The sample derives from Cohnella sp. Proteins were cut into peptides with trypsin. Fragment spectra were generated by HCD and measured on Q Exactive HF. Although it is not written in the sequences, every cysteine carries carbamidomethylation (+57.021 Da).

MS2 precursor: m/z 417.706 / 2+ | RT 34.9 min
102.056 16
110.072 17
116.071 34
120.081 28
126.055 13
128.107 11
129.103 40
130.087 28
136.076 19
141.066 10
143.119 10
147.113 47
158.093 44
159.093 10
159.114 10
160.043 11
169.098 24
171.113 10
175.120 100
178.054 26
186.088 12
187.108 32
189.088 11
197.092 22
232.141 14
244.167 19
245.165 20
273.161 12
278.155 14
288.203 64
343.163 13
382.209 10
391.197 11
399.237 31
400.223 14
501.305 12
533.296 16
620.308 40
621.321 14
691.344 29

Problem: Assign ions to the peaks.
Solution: a1 = 116.071, y1-H2O = 129.103, y1-NH3 = 130.087, y1 = 147.113, a2 = 187.108, b2-H2O = 197.092, y2 = 278.155, int. DNL = 343.163, y5 = 620.308, y6 = 691.344

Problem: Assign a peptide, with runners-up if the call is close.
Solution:
1) (+42.01)-TADNLMK (confidence 90%)

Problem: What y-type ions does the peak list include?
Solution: y1, y2, y5 and y6.